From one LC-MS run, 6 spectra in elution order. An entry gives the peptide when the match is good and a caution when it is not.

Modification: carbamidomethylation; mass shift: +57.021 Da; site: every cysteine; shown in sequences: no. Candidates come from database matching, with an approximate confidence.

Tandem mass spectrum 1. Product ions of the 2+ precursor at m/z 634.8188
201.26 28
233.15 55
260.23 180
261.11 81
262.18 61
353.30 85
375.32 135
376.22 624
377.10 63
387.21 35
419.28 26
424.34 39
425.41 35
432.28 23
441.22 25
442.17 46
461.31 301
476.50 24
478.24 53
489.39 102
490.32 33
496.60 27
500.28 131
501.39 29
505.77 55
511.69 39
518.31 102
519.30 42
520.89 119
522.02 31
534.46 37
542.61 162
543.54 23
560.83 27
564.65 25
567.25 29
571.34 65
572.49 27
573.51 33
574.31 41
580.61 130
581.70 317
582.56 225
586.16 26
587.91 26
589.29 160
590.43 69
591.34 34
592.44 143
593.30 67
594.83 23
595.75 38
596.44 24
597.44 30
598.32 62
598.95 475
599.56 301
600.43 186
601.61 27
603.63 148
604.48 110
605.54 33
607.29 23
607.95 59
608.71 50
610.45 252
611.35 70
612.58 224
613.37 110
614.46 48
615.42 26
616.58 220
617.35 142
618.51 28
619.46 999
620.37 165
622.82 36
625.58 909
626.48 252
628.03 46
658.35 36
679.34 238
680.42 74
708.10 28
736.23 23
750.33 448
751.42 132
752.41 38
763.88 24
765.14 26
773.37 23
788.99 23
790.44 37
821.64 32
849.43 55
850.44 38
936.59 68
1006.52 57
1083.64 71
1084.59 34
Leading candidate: IAFSVASNTDSR via the M+1 peak, probability 0.99
Backbone bonds with an ion: 8 of 11; Observed mass: 1267.623 Da (M+1 peak)
Peak labels: y4 = 478.24 | y5 = 592.44 | y6 = 679.34 | y7 = 750.33 | y8 = 849.43 | y9 = 936.59 | y10 = 1083.64 | y10 2+ = 542.61 | b4 = 419.28 | b5 = 518.31 | b6 = 589.29 | b8 = 790.44 | b10 = 1006.52 | y4-NH3 = 461.31 | y5-H2O = 574.31 | b5-H2O = 500.28 | b6-H2O = 571.34 | b7-H2O = 658.35 | b8-NH3 = 773.37 | p-H2O 2+ = 625.58 | b5-H2O iso1 = 501.39 | b5 iso1 = 519.30 | b6-H2O iso1 = 572.49 | b6 iso1 = 590.43 | y5 iso1 = 593.30 | y6 iso1 = 680.42 | y7 iso1 = 751.42 | y8 iso1 = 850.44 | y10 iso1 = 1084.59

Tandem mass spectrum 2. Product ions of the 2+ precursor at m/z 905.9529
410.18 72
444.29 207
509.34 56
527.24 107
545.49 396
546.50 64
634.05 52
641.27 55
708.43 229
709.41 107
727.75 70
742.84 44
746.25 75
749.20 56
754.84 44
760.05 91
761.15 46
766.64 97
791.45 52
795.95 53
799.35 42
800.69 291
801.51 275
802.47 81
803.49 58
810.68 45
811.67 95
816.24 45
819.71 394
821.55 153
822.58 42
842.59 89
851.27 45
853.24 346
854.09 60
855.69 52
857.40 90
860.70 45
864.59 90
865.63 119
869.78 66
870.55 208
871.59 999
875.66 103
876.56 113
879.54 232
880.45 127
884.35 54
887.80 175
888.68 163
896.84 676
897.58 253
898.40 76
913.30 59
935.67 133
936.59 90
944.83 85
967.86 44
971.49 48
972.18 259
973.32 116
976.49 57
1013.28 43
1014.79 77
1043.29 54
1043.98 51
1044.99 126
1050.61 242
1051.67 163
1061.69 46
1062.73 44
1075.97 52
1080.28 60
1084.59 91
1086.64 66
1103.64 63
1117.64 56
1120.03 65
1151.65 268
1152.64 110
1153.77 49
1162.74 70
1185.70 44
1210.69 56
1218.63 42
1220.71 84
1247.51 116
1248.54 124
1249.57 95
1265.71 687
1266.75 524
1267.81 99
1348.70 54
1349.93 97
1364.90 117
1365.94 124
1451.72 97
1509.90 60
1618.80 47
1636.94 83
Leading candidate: TAEGSVNTDNLYTGLVR via the M+1 peak, probability 0.99
Backbone bonds with an ion: 11 of 16; Observed mass: 1809.891 Da (M+1 peak)
Peak labels: y4 = 444.29 | y5 = 545.49 | y6 = 708.43 | y7 = 821.55 | y8 = 935.67 | y9 = 1050.61 | y10 = 1151.65 | y11 = 1265.71 | y12 = 1364.90 | y13 = 1451.72 | y15 2+ = 819.71 | b6-H2O = 527.24 | b7-H2O = 641.27 | b9-H2O = 857.40 | b10-H2O = 971.49 | b11-H2O = 1084.59 | b13-H2O = 1348.70 | b16-NH3 = 1618.80 | p-H2O 2+ = 896.84 | y5 iso1 = 546.50 | y6 iso1 = 709.41 | y7 iso1 = 822.58 | y8 iso1 = 936.59 | y9 iso1 = 1051.67 | y10 iso1 = 1152.64 | y11 iso1 = 1266.75 | y12 iso1 = 1365.94

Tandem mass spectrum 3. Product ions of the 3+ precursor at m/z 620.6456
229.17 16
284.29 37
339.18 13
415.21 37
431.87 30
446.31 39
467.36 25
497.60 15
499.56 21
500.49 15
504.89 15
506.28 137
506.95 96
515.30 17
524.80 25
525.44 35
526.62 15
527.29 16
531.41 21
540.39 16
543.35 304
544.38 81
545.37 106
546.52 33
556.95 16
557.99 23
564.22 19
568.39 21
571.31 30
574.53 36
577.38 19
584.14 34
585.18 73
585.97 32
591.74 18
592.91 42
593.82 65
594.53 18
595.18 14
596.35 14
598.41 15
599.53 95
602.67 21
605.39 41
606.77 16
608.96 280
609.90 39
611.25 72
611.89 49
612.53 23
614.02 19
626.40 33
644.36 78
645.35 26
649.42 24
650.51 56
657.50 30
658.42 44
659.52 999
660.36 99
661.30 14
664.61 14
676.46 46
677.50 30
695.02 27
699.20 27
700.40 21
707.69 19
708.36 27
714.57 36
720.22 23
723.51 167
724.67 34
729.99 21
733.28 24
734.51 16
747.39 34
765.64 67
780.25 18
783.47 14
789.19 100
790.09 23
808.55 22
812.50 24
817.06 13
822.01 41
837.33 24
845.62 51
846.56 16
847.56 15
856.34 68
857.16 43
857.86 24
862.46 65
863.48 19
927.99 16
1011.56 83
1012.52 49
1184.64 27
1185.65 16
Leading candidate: GILMGATPAN(+0.98)ADAMVEVAK, probability 0.98
Backbone bonds with an ion: 13 of 18; Observed mass: 1858.915 Da
Peak labels: y4 = 446.31 | y5 = 545.37 | y6 = 676.46 | y7 = 747.39 | y8 = 862.46 | y9 2+ = 467.36 | y10 2+ = 524.80 | y12 2+ = 608.96 | y13 2+ = 659.52 | y14 2+ = 695.02 | y16 2+ = 789.19 | b3 = 284.29 | b4 = 415.21 | b6 = 543.35 | b7 = 644.36 | b9 = 812.50 | b13 = 1184.64 | b13 2+ = 592.91 | b17 2+ = 822.01 | b7-H2O = 626.40 | y15 2+ or b8-H2O = 723.51 | b6 iso1 = 544.38 | y5 iso1 = 546.52 | b7 iso1 = 645.35 | y8 iso1 = 863.48 | b13 iso1 = 1185.65

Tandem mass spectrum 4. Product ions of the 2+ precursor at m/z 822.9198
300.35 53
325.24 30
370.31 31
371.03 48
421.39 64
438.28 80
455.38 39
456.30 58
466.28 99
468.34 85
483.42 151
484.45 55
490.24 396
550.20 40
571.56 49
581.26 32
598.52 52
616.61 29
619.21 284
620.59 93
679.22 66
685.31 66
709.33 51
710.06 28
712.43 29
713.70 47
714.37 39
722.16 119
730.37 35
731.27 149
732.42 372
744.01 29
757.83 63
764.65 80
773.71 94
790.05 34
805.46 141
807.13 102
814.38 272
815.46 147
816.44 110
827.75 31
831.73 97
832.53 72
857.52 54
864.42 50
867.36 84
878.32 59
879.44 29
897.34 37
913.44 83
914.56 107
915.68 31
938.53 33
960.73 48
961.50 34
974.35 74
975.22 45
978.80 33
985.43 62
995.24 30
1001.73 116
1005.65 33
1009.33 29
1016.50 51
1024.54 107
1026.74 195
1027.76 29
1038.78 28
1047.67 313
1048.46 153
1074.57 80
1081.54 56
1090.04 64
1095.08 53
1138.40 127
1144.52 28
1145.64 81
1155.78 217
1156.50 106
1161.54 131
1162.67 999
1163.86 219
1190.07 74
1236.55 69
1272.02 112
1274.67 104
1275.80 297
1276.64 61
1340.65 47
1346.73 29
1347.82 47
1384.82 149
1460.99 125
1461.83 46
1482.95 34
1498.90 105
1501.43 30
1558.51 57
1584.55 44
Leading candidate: ALNALN(+0.98)SEVLEDLDK, probability 0.95
Backbone bonds with an ion: 11 of 14; Observed mass: 1643.825 Da
Peak labels: y4 = 490.24 | y5 = 619.21 | y6 = 732.42 | y7 = 831.73 | y8 = 960.73 | y9 = 1047.67 | y10 = 1162.67 | y11 = 1275.80 | y12 = 1346.73 | y13 = 1460.99 | y13 2+ = 731.27 | b4 = 370.31 | b5 = 483.42 | b6 = 598.52 | b9 = 913.44 | b10 = 1026.74 | b11 = 1155.78 | b14 = 1498.90 | y10-NH3 = 1145.64 | y13-H2O 2+ = 722.16 | b5-NH3 = 466.28 | b6-NH3 = 581.26 | a5 = 455.38 | b5 iso1 = 484.45 | b10 iso1 = 1027.76 | y10 iso1 = 1163.86 | y11 iso1 = 1276.64 | y13 iso1 = 1461.83

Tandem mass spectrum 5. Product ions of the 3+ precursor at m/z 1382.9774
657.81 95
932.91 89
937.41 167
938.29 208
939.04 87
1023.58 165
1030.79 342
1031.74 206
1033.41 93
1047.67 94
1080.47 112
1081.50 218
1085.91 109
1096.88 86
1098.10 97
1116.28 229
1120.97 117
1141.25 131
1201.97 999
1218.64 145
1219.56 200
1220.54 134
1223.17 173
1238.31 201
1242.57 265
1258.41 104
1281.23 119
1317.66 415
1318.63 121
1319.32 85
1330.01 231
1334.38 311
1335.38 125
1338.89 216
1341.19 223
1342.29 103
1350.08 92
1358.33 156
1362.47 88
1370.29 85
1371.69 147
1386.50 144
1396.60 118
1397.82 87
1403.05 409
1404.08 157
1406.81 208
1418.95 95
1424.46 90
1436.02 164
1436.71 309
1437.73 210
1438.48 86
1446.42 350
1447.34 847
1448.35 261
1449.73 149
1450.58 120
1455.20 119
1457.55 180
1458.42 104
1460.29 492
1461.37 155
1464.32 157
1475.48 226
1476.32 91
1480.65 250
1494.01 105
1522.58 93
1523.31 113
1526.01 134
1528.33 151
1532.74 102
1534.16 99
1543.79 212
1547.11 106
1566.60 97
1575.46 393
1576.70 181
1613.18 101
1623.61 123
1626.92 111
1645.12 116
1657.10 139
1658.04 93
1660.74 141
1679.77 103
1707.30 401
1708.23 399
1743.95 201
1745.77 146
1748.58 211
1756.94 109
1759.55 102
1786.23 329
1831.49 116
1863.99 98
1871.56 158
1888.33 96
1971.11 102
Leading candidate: AAFDTAGVTYTENGDGTTTIVWPDKDLSGN(+0.98)GWQDSVEVK via the M+1 peak, probability 0.30
Observed mass: 4145.910 Da (M+1 peak)
Peak labels: y9 = 1047.67 | y11 = 1219.56 | y22 2+ = 1238.31 | y26 2+ = 1403.05 | y27 2+ = 1460.29 | y29 2+ = 1575.46 | y30 2+ = 1657.10 | y31 2+ = 1707.30 | y32 2+ = 1756.94 | y35 2+ = 1871.56 | b19 2+ = 937.41 | b24 2+ = 1242.57 | b28 2+ = 1464.32 | y19 2+ or b11-H2O = 1080.47 | y11 iso1 = 1220.54

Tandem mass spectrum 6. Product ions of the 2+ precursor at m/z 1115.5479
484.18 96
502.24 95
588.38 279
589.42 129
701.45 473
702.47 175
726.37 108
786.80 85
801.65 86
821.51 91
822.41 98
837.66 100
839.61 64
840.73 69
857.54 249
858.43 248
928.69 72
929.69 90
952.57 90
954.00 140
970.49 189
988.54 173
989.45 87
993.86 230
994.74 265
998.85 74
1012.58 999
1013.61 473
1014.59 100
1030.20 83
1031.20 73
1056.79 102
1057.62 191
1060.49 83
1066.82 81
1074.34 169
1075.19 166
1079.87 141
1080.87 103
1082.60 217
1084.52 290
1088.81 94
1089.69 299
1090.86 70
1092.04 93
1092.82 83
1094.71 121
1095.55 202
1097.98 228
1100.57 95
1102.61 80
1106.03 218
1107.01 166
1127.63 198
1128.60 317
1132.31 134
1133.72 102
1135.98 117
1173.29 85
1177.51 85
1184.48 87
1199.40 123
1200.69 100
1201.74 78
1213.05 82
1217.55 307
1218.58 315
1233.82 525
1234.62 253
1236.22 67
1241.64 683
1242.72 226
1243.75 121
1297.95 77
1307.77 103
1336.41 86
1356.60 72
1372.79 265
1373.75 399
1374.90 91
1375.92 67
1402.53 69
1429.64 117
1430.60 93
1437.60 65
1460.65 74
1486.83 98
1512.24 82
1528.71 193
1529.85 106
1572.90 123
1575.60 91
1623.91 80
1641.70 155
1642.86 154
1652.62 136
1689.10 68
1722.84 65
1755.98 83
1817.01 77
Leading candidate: EILGEDSLMNDPDVLNWIR via the M+1 peak, probability 0.99
Backbone bonds with an ion: 10 of 18; Observed mass: 2229.081 Da (M+1 peak)
Peak labels: y4 = 588.38 | y5 = 701.45 | y8 = 1012.58 | y9 = 1127.63 | y10 = 1241.64 | y11 = 1372.79 | y13 = 1572.90 | y15 = 1817.01 | b8 = 857.54 | b9 = 988.54 | b10 = 1102.61 | b11 = 1217.55 | b13 = 1429.64 | b14 = 1528.71 | b15 = 1641.70 | b16 = 1755.98 | y16-H2O 2+ = 928.69 | b7-H2O = 726.37 | b8-H2O = 839.61 | b9-H2O = 970.49 | b10-H2O = 1084.52 | p-H2O 2+ = 1106.03 | y4 iso1 = 589.42 | y5 iso1 = 702.47 | b9 iso1 = 989.45 | y8 iso1 = 1013.61 | y10 iso1 = 1242.72 | b13 iso1 = 1430.60 | b14 iso1 = 1529.85 | b15 iso1 = 1642.86

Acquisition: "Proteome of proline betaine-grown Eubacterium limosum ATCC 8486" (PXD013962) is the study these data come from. The origin of the sample is Eubacterium limosum. Experimental condition: strain: ATCC 8486; material: cells; medium: defined medium with 50 mM proline betaine; treatment: growth substrate proline betaine. Cleavage enzyme: trypsin. The mass spectrometer used for acquisition was Orbitrap Fusion. MS2 resolution: low (0.5 m/z tolerance).